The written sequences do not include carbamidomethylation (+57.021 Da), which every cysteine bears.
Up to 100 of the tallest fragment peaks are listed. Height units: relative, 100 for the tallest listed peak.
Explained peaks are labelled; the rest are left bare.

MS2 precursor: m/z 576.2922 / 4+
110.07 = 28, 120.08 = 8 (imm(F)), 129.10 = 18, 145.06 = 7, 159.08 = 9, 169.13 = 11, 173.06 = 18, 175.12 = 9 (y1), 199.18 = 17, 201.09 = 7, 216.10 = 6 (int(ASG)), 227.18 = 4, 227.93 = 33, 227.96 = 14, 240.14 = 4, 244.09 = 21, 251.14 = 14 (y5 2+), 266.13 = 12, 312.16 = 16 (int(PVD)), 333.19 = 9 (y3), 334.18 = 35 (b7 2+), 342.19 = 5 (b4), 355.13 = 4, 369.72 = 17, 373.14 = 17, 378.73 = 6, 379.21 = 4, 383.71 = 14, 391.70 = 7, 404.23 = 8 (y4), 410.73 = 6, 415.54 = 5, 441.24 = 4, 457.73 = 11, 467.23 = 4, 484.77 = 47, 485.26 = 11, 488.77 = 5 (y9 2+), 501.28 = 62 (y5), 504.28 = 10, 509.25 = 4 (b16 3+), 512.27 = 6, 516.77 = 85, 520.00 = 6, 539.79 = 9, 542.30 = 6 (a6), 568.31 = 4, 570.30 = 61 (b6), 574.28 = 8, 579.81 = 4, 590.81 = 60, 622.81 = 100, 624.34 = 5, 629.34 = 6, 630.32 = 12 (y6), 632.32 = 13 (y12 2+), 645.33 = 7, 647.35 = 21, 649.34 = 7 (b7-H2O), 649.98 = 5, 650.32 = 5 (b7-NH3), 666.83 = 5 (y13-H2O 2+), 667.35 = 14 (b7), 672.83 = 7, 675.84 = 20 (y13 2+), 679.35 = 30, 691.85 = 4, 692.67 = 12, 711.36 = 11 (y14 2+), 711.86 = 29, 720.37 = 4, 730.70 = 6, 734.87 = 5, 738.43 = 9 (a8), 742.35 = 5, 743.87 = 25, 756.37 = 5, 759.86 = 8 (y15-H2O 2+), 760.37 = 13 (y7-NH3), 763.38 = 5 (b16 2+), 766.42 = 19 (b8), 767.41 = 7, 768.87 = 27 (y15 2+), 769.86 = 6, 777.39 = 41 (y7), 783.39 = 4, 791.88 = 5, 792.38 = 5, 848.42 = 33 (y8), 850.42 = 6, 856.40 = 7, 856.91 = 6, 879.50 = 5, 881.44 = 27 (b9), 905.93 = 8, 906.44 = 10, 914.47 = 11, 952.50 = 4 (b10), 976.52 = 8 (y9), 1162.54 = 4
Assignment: GGARVEPVDASGTEKAFEPATGR - secure
Theoretical neutral mass: 2301.1349 Da | Mass error: +2.1 ppm | Matched intensity: 37% | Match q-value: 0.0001 | Source protein: 4-trimethylaminobutyraldehyde dehydrogenase (Aldh9a1, Q9JLJ2) | Organism: Mus musculus | Order not fixed by the main ion series: G1-R4, V5-E6, G12-E14, T21-G22

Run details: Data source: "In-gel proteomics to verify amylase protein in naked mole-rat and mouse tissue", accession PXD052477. The study covers Mus musculus and Heterocephalus glaber. Conditions of this sample: extract: in-gel tryptic digest. Protein digestion was performed with trypsin. How were the spectra acquired? On Orbitrap Exploris 480, using HCD.